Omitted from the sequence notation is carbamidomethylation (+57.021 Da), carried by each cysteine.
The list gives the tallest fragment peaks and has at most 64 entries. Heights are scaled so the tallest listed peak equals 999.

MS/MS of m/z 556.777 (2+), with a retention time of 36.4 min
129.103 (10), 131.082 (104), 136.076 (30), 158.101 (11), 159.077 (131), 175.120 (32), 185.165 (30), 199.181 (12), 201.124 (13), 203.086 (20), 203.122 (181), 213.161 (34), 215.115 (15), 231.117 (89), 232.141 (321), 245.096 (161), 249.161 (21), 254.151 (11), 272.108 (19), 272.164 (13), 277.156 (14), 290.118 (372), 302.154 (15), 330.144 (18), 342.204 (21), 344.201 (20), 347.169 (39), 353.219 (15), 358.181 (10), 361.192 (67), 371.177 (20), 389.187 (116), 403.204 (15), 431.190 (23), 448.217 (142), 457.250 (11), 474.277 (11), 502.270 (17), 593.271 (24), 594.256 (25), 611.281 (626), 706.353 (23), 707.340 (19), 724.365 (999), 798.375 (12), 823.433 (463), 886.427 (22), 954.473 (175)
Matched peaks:
ion	m/z
y1	175.120
y2	232.141
y3	347.169
y4	448.217
y5	611.281
y6	724.365
y7	823.433
y8	954.473
b2	159.077
b3	290.118
b4	389.187
b5	502.270
y2-NH3	215.115
y3-NH3	330.144
y4-NH3	431.190
y5-H2O	593.271
y5-NH3	594.256
y6-H2O	706.353
y6-NH3	707.340
b3-H2O	272.108
b4-H2O	371.177
a2	131.082
a4	361.192
a5	474.277
VL-CO internal	185.165
AM internal	203.086
MV-CO internal	203.122
VL internal	213.161
MV internal	231.117
LY-CO internal	249.161
LY internal	277.156
AMV internal	302.154
MVL internal	344.201
imm(Y)	136.076
Rank 1: SAMVLYTDGR, 0.99
Mods: none
Monoisotopic mass: 1111.5332 Da
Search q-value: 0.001
Stretches of unproven order: S1-A2

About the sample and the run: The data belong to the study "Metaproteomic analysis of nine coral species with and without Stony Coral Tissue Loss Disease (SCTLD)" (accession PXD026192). Recorded for this sample: organism: Colpophyllia natans; material: coral nubbin (tissue with skeleton). The protease used was trypsin. Mass spectrometer used: Orbitrap Fusion Lumos.